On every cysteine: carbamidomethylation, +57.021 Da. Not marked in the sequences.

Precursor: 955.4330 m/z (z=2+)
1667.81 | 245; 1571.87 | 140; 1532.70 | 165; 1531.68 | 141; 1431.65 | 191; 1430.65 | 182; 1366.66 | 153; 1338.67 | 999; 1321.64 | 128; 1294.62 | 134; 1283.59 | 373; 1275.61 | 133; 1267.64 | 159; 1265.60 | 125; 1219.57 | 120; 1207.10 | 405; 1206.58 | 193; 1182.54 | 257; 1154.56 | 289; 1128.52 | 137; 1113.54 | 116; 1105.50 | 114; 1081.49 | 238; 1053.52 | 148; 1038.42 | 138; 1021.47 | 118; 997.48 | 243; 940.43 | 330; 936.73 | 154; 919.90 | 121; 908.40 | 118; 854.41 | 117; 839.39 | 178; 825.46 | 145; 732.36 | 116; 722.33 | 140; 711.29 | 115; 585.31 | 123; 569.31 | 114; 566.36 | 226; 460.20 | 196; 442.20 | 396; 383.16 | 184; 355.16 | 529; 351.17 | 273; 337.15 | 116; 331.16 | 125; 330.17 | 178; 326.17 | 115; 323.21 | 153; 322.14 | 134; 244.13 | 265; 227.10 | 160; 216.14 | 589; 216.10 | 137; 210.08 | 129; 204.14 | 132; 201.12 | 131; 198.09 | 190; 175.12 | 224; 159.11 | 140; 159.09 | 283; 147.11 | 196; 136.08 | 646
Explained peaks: 136.08 imm. Y, 147.11 y1, 159.09 imm. W, 198.09 b3-H2O, 216.10 b3, 322.14 internal GYT, 585.31 y4, 732.36 y5, 839.39 y12-NH3^2, 919.90 y14^2, 1081.49 y7, 1182.54 y8, 1265.60 y9-H2O, 1283.59 y9, 1366.66 y10-CH4SO, 1430.65 y10, 1431.65 y10 isotope, 1531.68 y11, 1532.70 y11 isotope
ID: ASGYTFTTYWM(+15.99)HW(+15.99)VK - 35%; ASGYTFTTYW(+15.99)M(+15.99)HWVK - 15%; ASGYTFTTYWM(+15.99)H(+15.99)WVK - 15%
Localization is not certain.

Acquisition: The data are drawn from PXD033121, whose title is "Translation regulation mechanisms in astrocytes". The sample comes from Mus musculus. Digestion: trypsin. Fragmentation: HCD; instrument: Q Exactive HF.